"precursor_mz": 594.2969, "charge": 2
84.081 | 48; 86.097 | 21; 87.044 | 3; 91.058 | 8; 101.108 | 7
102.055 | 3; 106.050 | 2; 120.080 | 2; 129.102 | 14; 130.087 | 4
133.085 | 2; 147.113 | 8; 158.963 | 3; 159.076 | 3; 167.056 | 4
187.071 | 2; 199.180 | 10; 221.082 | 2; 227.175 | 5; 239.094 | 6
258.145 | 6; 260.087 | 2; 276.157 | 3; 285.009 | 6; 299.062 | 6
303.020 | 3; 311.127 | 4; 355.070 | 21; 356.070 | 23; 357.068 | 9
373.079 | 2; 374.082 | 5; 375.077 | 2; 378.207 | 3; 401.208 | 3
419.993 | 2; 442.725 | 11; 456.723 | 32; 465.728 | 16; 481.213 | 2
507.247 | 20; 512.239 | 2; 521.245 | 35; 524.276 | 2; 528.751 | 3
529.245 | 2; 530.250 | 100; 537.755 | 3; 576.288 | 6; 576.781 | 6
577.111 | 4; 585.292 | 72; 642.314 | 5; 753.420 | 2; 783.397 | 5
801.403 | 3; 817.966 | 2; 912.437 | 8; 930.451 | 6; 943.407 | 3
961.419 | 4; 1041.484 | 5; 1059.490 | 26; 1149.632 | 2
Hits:
1. LLLEYLEEK + a calcium ion in place of two protons (+37.947 Da) (site open) | probable
Protein's organism: Schistosoma japonicum
Peak annotations:
m/z 147.11: y1
m/z 276.16: y2
m/z 961.42: y7
m/z 481.21: y7++
m/z 537.76: y8++
m/z 227.18: b2
m/z 507.25: b4
m/z 783.40: b6
m/z 912.44: b7
m/z 1041.48: b8
m/z 129.10: y1-H2O
m/z 130.09: y1-NH3
m/z 258.15: y2-H2O
m/z 943.41: y7-H2O
m/z 528.75: y8-H2O++
m/z 529.25: y8-NH3++
m/z 199.18: a2
m/z 585.29: precursor-H2O++
m/z 84.08: imm. K-NH3
m/z 86.10: imm. L/I
m/z 101.11: imm. K
m/z 102.06: imm. E

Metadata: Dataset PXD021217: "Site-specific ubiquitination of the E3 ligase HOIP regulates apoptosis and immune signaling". Origin (species): Homo sapiens. Conditions of this sample: strain: HEK293T; material: cells; extract: GST-linear TUBE pulldown, in-gel tryptic digest. Protease used: trypsin. The instrument in this experiment was Q Exactive; ions were fragmented by HCD.